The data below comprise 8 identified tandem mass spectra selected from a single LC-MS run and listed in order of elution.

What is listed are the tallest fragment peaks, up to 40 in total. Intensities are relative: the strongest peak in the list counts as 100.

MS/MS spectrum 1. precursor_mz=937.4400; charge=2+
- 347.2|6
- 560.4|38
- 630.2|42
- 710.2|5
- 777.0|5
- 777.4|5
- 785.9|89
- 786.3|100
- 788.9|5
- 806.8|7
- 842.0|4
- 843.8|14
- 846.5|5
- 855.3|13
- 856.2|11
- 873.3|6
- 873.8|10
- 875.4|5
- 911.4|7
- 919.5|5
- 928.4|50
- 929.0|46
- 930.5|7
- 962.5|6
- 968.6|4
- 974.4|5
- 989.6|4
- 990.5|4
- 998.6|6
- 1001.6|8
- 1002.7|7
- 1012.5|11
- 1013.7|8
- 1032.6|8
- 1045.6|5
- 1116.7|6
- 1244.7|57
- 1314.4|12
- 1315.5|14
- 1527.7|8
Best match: STDPNDKDASPADAAATVK - probable
Peak identities: 347.2 -> y3; 560.4 -> y6; 630.2 -> b6; 777.0 -> y16-H2O(2+); 786.3 -> y16(2+); 843.8 -> y17(2+) or y9; 855.3 -> b8-H2O; 873.3 -> b8; 928.4 -> prec-H2O(2+); 930.5 -> y10; 1001.6 -> y11; 1116.7 -> y12; 1244.7 -> y13; 1314.4 -> b13; 1527.7 -> b16

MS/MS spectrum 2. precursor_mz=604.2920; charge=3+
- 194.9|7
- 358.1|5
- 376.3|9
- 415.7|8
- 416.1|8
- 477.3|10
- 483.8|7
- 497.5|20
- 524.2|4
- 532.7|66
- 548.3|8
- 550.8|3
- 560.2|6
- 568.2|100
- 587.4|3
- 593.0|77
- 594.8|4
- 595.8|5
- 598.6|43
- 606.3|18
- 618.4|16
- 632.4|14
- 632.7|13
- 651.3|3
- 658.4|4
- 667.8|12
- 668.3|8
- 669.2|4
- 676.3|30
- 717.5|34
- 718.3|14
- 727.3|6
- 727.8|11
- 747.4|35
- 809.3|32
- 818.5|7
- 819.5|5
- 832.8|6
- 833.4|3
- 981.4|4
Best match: GHYFSTHYAAAGATGATK - secure
Peak identities: 358.1 -> b3; 376.3 -> y4; 415.7 -> b7(2+); 477.3 -> y5; 497.5 -> b8(2+); 532.7 -> b9(2+); 548.3 -> y6; 550.8 -> y12-H2O(2+); 568.2 -> b10(2+); 587.4 -> y7-H2O; 594.8 -> b11-H2O(2+); 598.6 -> prec-H2O(3+); 632.4 -> b12(2+); 658.4 -> y8-H2O; 667.8 -> b13(2+); 676.3 -> y8; 727.8 -> y15(2+); 747.4 -> y9; 809.3 -> y16(2+); 818.5 -> y10; 832.8 -> b17(2+); 981.4 -> y11

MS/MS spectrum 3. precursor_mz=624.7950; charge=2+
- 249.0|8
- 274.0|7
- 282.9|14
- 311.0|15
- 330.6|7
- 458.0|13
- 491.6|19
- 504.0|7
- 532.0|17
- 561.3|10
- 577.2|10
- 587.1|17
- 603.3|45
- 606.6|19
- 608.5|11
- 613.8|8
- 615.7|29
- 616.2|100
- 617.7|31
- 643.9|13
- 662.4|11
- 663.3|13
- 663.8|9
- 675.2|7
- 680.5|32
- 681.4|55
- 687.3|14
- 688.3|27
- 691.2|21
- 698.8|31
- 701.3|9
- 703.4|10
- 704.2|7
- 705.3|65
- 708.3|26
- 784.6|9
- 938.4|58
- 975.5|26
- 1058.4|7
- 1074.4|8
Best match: FYFETGDDVR - secure
Peak identities: 274.0 -> y2; 311.0 -> b2; 458.0 -> b3; 504.0 -> y4; 561.3 -> y5; 587.1 -> b4; 616.2 -> prec-H2O(2+); 662.4 -> y6; 688.3 -> b5; 938.4 -> y8; 975.5 -> b8; 1074.4 -> b9

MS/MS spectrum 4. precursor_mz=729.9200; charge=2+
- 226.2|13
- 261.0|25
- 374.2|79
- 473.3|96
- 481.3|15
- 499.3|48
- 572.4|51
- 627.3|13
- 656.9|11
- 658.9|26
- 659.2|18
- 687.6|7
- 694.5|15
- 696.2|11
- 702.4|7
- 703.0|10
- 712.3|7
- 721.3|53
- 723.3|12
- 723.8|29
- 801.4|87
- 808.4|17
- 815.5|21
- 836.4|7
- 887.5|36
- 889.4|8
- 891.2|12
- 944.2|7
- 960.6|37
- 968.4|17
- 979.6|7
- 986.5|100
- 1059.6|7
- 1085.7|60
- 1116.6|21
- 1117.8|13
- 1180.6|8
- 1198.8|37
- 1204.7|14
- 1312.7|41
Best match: AALSGVC[+57.0215]EVVVLNK - secure
Peak identities: 261.0 -> y2; 374.2 -> y3; 473.3 -> y4; 481.3 -> b6-H2O; 499.3 -> b6; 572.4 -> y5; 658.9 -> y12(2+); 694.5 -> y13(2+); 721.3 -> prec-H2O(2+); 887.5 -> b9; 960.6 -> y8; 968.4 -> b10-H2O; 986.5 -> b10; 1059.6 -> y9; 1085.7 -> b11; 1116.6 -> y10; 1117.8 -> y10+i; 1180.6 -> b12-H2O; 1198.8 -> b12; 1312.7 -> b13

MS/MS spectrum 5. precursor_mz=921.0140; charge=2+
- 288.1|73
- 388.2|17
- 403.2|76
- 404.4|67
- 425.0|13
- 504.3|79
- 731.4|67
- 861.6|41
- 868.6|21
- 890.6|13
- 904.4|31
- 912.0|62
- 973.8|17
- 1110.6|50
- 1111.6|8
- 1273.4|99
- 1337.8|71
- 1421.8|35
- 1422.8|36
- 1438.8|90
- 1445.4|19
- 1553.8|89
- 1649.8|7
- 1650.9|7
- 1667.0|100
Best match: VLVINSELLENLTDIR - probable
Peak identities: 288.1 -> y2; 403.2 -> y3; 425.0 -> b4; 504.3 -> y4; 731.4 -> y6; 868.6 -> b8; 912.0 -> prec-H2O(2+); 973.8 -> y8; 1110.6 -> b10; 1111.6 -> b10+i; 1337.8 -> b12; 1421.8 -> b13-NH3; 1422.8 -> b13-NH3+i; 1438.8 -> b13; 1553.8 -> b14; 1649.8 -> b15-NH3; 1650.9 -> b15-NH3+i; 1667.0 -> b15

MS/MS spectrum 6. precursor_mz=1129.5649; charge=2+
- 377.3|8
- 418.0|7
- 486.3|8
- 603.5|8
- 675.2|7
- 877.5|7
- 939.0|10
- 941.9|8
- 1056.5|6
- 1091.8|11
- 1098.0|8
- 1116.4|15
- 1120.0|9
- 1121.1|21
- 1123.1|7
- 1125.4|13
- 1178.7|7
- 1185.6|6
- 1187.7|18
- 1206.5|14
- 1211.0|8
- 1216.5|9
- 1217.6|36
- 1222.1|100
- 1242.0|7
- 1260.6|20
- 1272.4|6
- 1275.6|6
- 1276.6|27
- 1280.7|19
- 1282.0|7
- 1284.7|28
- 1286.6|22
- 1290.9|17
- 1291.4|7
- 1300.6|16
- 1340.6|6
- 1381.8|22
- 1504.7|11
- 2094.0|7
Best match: AEVIDFSDPYYNAGLLIMVK - probable
Peak identities: 377.3 -> y3; 603.5 -> y5; 877.5 -> b8; 1284.7 -> y11; 1300.6 -> b11; 1381.8 -> y12; 2094.0 -> b19-H2O

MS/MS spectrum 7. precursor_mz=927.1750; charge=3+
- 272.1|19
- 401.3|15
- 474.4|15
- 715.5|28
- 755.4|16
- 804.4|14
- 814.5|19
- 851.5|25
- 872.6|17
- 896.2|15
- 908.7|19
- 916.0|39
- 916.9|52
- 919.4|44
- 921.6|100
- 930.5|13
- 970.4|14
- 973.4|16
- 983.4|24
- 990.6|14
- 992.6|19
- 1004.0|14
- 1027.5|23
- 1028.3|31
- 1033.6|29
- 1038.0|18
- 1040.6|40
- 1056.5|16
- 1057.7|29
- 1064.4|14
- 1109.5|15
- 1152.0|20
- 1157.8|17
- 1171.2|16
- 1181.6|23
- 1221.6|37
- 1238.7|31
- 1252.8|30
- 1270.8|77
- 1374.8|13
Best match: AGDAGTEIVELTLPAVITVDVSINEPR - probable
Peak identities: 272.1 -> y2; 401.3 -> y3; 715.5 -> y6 or b8; 755.4 -> y14(2+); 814.5 -> y7 or b9; 919.4 -> y17(2+); 921.6 -> prec-H2O(3+); 983.4 -> y18(2+) or b20(2+); 1028.3 -> y9; 1056.5 -> b11; 1157.8 -> b12; 1270.8 -> b13

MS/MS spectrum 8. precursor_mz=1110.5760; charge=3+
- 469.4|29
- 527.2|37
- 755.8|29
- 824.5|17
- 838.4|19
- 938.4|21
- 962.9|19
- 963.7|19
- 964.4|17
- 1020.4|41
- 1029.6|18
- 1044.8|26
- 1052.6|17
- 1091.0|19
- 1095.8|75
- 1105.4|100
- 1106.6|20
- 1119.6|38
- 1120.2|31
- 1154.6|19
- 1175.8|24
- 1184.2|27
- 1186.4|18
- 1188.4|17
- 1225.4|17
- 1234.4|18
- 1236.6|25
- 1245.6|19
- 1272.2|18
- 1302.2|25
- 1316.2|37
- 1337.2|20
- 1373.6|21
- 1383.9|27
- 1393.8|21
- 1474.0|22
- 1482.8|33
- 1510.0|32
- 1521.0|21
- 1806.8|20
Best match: SIISYDSVVQSILNTAEKEEADLIAIASHGR - probable
Peak identities: 469.4 -> y9(2+); 527.2 -> y5; 755.8 -> y14(2+); 824.5 -> y8; 962.9 -> y18(2+); 964.4 -> b9; 1052.6 -> y10; 1119.6 -> y21(2+); 1383.9 -> y26(2+); 1510.0 -> y14

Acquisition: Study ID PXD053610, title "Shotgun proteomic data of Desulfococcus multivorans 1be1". In terms of species, the sample is from Desulfococcus multivorans DSM 2059. Proteogenomic study of how Desulfobacteraceae sulfate-reducing bacteria achieve nutritional versatility. Desulfococcus multivorans 1be1 was grown on many single substrates (17 conditions), and whole-cell soluble proteomes from three biological replicates per substrate were profiled by shotgun LC-MS/MS to find substrate-specific and constitutive proteins. Experimental condition: strain: 1be1 (DSM 2059); material: cells; extract: whole-cell lysate, tryptic digest (soluble proteins, shotgun). Proteins were digested with trypsin. Instrument: Bruker Daltonics amaZon series. Fragment m/z values are accurate only to about 0.5.